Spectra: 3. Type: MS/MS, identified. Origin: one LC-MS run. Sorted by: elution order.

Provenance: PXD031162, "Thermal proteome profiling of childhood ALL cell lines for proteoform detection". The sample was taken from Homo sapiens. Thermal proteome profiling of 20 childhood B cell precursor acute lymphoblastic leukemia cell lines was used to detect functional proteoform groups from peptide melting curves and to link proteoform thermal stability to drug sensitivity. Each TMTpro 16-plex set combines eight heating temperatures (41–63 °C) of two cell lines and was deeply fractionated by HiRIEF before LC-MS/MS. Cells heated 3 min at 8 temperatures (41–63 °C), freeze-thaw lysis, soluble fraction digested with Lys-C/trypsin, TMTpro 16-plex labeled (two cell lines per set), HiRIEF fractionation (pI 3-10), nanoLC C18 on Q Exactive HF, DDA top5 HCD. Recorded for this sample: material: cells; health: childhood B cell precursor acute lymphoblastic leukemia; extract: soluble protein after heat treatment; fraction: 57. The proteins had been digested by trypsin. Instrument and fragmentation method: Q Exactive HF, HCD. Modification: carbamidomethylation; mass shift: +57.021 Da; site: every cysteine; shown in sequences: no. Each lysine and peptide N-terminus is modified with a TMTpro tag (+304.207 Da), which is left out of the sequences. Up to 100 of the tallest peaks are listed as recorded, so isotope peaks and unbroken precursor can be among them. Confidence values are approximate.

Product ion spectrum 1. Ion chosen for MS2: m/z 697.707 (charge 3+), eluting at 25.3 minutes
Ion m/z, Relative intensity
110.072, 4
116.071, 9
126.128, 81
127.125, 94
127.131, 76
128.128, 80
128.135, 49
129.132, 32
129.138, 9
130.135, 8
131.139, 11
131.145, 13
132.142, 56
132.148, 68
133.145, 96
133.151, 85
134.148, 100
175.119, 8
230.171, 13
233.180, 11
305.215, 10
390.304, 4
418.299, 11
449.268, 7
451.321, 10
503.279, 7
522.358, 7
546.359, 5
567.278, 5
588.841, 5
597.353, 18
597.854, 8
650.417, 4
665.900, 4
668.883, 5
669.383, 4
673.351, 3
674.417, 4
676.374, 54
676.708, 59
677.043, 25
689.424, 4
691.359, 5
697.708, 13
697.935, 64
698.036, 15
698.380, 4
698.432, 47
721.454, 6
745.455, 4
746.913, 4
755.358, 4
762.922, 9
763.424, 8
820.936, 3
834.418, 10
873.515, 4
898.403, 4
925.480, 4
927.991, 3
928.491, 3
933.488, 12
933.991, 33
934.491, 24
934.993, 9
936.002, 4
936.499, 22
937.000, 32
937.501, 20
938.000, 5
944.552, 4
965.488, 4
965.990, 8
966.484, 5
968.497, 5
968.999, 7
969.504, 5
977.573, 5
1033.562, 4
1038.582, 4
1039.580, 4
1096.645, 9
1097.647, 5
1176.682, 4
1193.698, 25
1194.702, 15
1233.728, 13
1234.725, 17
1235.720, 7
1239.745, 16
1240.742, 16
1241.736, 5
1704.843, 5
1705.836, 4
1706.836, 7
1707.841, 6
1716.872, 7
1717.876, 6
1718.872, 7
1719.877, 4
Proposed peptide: M[Oxidation]DSTE[Methyl]PPYSQKR[Methyl]
Conf.: 90%
Calculated mass: 2090.0963 Da | Bonds covered: 4 of 11
Interpreted peaks: 126.128 = reporter ion | 127.125 = reporter ion | 127.131 = reporter ion | 128.128 = reporter ion | 128.135 = reporter ion | 129.132 = reporter ion | 129.138 = reporter ion | 130.135 = reporter ion | 131.139 = reporter ion | 131.145 = reporter ion | 132.142 = reporter ion | 132.148 = reporter ion | 133.145 = reporter ion | 133.151 = reporter ion | 134.148 = reporter ion | 305.215 = cleaved tag | 503.279 = b2-CH4SO+ | 567.278 = b2+ | 588.841 = y7-NH3++ | 597.353 = y7++ | 597.854 = y7++ M+1 | 668.883 = y8++ | 669.383 = y8++ M+1 | 676.374 = prec-CH4SO+++ | 676.708 = prec-CH4SO+++ M+1 | 677.043 = prec-CH4SO+++ M+2 | 691.359 = b4-CH4SO+ | 697.708 = prec+++ | 698.036 = prec+++ M+1 | 755.358 = b4+ | 762.922 = y10++ | 763.424 = y10++ M+1 | 834.418 = b5-CH4SO+ | 1096.645 = y6+ | 1097.647 = y6+ M+1 | 1176.682 = y7-NH3+ | 1193.698 = y7+ | 1194.702 = y7+ M+1

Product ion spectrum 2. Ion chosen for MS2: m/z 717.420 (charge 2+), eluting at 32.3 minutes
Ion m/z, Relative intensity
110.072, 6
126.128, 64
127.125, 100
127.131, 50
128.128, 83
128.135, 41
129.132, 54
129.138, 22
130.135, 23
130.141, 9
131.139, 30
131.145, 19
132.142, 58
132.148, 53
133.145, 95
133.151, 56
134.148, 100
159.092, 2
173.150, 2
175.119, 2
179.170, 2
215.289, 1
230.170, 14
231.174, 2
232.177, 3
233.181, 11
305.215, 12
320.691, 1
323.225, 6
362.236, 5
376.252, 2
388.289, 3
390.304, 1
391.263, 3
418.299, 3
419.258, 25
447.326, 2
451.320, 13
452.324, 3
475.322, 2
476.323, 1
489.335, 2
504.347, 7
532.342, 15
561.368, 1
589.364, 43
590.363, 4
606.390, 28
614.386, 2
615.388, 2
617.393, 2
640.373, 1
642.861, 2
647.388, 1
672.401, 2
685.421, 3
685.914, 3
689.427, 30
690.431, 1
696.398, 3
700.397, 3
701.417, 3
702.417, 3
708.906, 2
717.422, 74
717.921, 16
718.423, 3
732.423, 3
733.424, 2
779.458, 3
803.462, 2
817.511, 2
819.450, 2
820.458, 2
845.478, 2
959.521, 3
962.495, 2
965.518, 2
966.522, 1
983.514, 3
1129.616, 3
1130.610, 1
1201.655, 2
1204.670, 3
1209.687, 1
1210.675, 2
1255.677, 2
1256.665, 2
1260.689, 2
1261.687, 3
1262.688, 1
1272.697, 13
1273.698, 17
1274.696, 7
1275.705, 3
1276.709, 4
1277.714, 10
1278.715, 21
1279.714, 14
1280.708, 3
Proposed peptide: AVNE[Methyl]NHK
Conf.: 90%
Calculated mass: 1432.8284 Da | Bonds covered: 5 of 6 | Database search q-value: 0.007
Interpreted peaks: 110.072 = immonium H | 126.128 = reporter ion | 127.125 = reporter ion | 127.131 = reporter ion | 128.128 = reporter ion | 128.135 = reporter ion | 129.132 = reporter ion | 129.138 = reporter ion | 130.135 = reporter ion | 130.141 = reporter ion | 131.139 = reporter ion | 131.145 = reporter ion | 132.142 = reporter ion | 132.148 = reporter ion | 133.145 = reporter ion | 133.151 = reporter ion | 134.148 = reporter ion | 305.215 = cleaved tag | 376.252 = b1+ | 447.326 = a2+ | 451.320 = y1+ | 452.324 = y1+ M+1 | 475.322 = b2+ | 476.323 = b2+ M+1 | 561.368 = a3+ | 589.364 = b3+ | 590.363 = b3+ M+1 | 702.417 = y3+ | 708.906 = prec-NH3++ | 717.422 = prec++ | 717.921 = prec++ M+1 | 718.423 = prec++ M+2 | 732.423 = b4+ | 733.424 = b4+ M+1 | 845.478 = y4+ | 959.521 = y5+ | 965.518 = b6-H2O+ | 966.522 = b6-H2O+ M+1 | 983.514 = b6+

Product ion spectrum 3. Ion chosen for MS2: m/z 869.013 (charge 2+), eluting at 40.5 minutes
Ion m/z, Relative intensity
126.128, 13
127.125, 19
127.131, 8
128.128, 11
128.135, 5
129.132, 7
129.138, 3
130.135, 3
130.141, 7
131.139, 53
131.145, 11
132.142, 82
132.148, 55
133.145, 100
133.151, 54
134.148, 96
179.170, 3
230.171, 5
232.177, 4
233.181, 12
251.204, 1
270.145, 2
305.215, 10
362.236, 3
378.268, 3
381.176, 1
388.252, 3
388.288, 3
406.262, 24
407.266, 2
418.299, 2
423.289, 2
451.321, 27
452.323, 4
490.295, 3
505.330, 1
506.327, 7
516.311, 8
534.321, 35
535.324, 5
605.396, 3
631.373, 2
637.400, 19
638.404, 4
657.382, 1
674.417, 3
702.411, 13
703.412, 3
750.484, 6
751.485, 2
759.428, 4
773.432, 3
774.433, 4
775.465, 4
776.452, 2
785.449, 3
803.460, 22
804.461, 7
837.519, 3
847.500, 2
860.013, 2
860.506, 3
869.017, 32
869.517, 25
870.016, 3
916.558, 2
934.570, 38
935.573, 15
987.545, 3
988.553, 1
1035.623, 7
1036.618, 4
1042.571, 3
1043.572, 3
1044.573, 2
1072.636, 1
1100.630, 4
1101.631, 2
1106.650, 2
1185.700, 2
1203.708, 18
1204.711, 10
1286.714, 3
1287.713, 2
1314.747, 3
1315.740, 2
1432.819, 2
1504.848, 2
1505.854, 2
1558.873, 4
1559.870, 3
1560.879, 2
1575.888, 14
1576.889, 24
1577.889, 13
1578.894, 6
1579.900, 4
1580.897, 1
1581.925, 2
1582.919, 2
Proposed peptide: TQPATPSLWK
Conf.: 99%
Calculated mass: 1736.0118 Da | Bonds covered: 9 of 9 | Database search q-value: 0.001
Interpreted peaks: 126.128 = reporter ion | 127.125 = reporter ion | 127.131 = reporter ion | 128.128 = reporter ion | 128.135 = reporter ion | 129.132 = reporter ion | 129.138 = reporter ion | 130.135 = reporter ion | 130.141 = reporter ion | 131.139 = reporter ion | 131.145 = reporter ion | 132.142 = reporter ion | 132.148 = reporter ion | 133.145 = reporter ion | 133.151 = reporter ion | 134.148 = reporter ion | 270.145 = internal-PAT | 305.215 = cleaved tag | 378.268 = a1+ | 406.262 = b1+ | 407.266 = b1+ M+1 | 451.321 = y1+ | 452.323 = y1+ M+1 | 506.327 = a2+ | 516.311 = b2-H2O+ | 534.321 = b2+ | 535.324 = b2+ M+1 | 631.373 = b3+ | 637.400 = y2+ | 638.404 = y2+ M+1 | 657.382 = y9-H2O++ | 674.417 = a4+ | 702.411 = b4+ | 703.412 = b4+ M+1 | 750.484 = y3+ | 751.485 = y3+ M+1 | 775.465 = a5+ | 785.449 = b5-H2O+ | 803.460 = b5+ | 804.461 = b5+ M+1 | 837.519 = y4+ | 860.013 = prec-H2O++ | 860.506 = prec-NH3++ | 869.017 = prec++ | 869.517 = prec++ M+1 | 870.016 = prec++ M+2 | 916.558 = y5-H2O+ | 934.570 = y5+ | 935.573 = y5+ M+1 | 987.545 = b7+ | 988.553 = b7+ M+1 | 1035.623 = y6+ | 1036.618 = y6+ M+1 | 1072.636 = a8+ | 1100.630 = b8+ | 1101.631 = b8+ M+1 | 1106.650 = y7+ | 1185.700 = y8-H2O+ | 1203.708 = y8+ | 1204.711 = y8+ M+1 | 1286.714 = b9+ | 1287.713 = b9+ M+1 | 1314.747 = y9-NH3+ | 1315.740 = y9-NH3+ M+1